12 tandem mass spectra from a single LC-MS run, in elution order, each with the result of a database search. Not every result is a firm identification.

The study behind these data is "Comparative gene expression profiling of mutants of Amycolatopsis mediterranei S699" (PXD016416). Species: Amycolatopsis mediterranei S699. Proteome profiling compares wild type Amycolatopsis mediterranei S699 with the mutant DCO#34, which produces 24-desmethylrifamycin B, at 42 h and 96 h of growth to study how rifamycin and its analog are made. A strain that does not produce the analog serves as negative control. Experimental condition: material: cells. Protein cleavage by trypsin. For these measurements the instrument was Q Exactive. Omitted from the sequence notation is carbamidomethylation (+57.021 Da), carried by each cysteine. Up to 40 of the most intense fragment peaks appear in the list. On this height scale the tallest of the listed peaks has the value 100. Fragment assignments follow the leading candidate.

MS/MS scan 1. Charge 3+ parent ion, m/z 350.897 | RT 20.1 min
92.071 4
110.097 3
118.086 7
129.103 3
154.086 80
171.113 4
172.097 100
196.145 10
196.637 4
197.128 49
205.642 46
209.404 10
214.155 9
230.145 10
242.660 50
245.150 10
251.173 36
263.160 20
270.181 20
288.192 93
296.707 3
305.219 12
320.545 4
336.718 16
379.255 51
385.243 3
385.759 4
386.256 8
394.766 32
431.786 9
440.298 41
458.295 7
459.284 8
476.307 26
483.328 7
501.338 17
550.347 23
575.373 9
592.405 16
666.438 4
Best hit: no confident match

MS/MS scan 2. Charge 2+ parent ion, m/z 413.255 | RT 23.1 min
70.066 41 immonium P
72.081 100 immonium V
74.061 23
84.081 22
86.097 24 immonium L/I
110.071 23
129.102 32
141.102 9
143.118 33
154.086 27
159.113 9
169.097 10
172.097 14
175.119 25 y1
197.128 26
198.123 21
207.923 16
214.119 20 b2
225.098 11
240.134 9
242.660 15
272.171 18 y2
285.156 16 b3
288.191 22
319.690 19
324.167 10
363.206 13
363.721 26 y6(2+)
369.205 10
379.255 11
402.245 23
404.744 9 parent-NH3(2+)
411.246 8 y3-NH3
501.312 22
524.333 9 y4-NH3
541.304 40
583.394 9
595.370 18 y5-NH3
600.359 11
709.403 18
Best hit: VNALRPR [0.85]; or something else [0.15]
Bond coverage: 5 of 6

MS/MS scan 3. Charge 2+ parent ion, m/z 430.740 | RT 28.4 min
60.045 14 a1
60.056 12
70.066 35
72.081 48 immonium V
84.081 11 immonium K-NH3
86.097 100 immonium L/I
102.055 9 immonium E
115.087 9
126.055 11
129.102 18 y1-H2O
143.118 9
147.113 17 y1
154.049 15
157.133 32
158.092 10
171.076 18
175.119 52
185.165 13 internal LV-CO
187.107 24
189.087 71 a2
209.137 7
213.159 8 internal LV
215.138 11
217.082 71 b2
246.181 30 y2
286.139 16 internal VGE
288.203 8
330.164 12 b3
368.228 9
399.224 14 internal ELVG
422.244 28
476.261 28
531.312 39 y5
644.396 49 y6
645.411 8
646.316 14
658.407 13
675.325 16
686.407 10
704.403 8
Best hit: SELVGEVK [0.40]; or something else [0.60]

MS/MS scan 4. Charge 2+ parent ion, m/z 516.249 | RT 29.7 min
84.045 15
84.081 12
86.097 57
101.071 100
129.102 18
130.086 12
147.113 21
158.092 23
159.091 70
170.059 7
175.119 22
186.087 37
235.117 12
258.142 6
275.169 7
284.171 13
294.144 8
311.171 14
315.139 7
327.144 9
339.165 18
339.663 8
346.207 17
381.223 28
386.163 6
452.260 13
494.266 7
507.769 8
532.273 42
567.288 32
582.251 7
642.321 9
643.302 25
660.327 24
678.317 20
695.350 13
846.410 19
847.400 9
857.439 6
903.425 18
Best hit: no confident match

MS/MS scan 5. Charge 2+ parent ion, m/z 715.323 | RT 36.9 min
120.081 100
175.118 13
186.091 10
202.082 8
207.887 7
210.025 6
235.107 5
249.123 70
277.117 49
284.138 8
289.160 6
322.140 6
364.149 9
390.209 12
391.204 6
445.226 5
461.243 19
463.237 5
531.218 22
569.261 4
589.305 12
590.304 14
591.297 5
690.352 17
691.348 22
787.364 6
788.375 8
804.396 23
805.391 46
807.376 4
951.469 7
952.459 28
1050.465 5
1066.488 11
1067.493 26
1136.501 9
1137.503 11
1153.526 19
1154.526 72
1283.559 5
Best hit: no peptide assigned
Several fragments fit a peptide of similar m/z: FESNFNTQATNR, 2+, precursor 714.83. Ions: 175.118: y1; 277.117: b2; 289.160: y2; 364.149: b3; 390.209: y3; 461.243: y4; 589.305: y5; 690.352: y6; 804.396: y7; 951.469: y8

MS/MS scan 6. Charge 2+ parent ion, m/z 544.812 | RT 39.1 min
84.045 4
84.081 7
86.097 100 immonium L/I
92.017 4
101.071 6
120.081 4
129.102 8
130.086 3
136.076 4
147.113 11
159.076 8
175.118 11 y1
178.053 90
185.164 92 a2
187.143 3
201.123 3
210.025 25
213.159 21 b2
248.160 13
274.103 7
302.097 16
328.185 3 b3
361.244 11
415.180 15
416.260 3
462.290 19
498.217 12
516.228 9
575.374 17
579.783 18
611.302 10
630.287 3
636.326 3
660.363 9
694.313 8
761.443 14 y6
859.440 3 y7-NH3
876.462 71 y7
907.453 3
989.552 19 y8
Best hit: VLDVITLCR [0.45]; or something else [0.55]

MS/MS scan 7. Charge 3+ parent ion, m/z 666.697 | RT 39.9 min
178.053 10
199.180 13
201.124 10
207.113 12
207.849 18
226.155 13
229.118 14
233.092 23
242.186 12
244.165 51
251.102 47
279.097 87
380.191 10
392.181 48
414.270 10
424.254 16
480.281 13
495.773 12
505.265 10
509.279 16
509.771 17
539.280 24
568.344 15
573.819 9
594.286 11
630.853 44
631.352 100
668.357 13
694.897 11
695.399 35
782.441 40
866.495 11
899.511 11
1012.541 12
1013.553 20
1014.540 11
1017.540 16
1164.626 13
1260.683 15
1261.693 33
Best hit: no peptide assigned

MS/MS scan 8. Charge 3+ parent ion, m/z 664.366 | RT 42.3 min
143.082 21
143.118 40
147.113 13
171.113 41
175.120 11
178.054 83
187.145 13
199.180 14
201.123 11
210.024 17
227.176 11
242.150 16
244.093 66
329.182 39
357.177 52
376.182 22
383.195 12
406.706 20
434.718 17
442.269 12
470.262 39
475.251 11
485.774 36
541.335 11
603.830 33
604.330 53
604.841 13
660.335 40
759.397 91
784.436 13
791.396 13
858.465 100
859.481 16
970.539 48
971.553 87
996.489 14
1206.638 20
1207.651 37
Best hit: not identified

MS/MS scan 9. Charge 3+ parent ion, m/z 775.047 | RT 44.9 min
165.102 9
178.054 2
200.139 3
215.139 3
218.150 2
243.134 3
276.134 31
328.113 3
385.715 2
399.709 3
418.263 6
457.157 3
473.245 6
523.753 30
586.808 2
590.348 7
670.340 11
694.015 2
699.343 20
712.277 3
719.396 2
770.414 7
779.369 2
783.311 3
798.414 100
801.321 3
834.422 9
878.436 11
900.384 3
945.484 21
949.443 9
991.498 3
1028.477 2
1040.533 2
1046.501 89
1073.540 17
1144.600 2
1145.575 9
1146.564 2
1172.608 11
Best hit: unidentified

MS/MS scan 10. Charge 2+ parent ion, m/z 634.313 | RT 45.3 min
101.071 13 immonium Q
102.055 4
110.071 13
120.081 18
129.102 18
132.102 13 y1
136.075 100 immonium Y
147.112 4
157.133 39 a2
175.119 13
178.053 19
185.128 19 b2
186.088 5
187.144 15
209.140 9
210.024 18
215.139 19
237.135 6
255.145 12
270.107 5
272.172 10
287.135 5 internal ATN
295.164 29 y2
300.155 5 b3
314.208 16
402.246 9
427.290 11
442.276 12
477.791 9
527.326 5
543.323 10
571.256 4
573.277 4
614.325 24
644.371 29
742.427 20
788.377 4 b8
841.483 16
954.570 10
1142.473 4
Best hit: AIDTATNTGQYL [0.90]
Bond coverage: 5 of 11
Probable second peptide in the scan: TLVLVKPDGVAR, 2+, precursor 634.39. Ions: 175.119: y1; 215.139: b2; 314.208: b3; 402.246: y4; 427.290: b4; 614.325: y6; 841.483: y8; 954.570: y9

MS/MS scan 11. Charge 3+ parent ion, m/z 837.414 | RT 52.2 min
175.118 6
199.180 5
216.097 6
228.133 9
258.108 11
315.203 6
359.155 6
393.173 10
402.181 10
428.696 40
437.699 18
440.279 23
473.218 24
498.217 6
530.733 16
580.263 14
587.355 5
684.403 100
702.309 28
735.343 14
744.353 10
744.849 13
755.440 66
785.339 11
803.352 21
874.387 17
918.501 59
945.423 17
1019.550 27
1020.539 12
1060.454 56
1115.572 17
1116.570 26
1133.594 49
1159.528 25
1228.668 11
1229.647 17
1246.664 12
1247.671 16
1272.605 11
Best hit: unidentified

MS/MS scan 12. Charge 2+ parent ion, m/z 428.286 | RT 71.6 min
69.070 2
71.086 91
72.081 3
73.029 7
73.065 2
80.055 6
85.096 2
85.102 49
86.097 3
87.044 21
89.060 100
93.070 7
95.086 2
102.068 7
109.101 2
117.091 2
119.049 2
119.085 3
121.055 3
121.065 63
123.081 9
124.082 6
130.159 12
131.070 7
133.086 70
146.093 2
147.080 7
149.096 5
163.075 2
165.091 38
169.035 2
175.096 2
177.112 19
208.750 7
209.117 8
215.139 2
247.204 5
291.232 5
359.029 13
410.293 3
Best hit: unidentified